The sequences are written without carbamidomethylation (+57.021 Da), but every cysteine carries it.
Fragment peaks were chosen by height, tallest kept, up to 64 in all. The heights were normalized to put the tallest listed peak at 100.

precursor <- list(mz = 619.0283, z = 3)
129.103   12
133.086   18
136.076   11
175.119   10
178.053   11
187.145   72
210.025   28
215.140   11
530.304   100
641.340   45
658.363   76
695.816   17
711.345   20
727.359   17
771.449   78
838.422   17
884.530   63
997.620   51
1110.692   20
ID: TISENSLIILLQGLQGR, 0.99
PTMs: none
Calculated mass: 1854.0575 Da
Precursor mass error: +3.0 ppm
Intensity explained: 80%
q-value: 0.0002
Source protein: U7 snRNA-associated Sm-like protein LSm10 (LSM10, Q969L4)
Protein's organism: Homo sapiens
Order taken from the database: T1-I2, S3-L7, G13-G16
Fragment matches: 175.119 [y1], 530.304 [y5], 658.363 [y6], 771.449 [y7], 884.530 [y8], 997.620 [y9], 1110.692 [y10], 215.140 [b2], 641.340 [y6-NH3], 727.359 [b7-H2O], 187.145 [a2]

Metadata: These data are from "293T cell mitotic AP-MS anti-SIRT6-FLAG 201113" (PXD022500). Taxonomy: Homo sapiens. The protease used was trypsin. Which instrument and fragmentation? Q Exactive HF and HCD.